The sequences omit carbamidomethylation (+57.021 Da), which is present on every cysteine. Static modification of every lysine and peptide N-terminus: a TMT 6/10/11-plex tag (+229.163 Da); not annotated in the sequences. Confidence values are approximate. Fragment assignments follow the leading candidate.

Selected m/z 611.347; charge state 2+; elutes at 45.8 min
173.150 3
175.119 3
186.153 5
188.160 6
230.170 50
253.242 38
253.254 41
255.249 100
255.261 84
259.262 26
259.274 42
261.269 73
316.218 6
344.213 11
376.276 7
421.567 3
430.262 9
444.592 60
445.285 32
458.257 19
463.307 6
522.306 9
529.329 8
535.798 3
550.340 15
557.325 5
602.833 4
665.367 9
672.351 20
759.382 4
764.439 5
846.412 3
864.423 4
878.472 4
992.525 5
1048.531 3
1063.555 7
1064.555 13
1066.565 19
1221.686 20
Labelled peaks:
  230.170 whole tag
  316.218 a1
  344.213 b1
  376.276 y1
  430.262 a2
  458.257 b2
  463.307 y2
  529.329 a3
  550.340 y3
  557.325 b3
  602.833 p-NH3++
  665.367 y4
  672.351 b4
  759.382 b5
  764.439 y5
  846.412 b6
  878.472 y6
  1221.686 p
Proposed peptides:
#1 NNVDSSK (prob. 0.99)
Bonds covered: 6 of 6
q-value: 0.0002
Order taken from the database: none

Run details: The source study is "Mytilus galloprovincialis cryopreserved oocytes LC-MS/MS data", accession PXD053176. Biological source: Mytilus galloprovincialis. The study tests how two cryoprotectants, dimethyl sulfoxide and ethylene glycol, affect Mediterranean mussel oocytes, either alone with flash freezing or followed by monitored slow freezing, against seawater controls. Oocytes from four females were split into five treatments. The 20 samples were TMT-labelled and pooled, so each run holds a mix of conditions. Experimental condition: material: oocytes; multiplexed conditions: seawater control, DMSO 1.5 M, ethylene glycol 1.5 M, each cryoprotectant with flash freezing or monitored slow freezing; fraction: 3. enzyme=trypsin. Instrument used: LTQ Orbitrap Elite.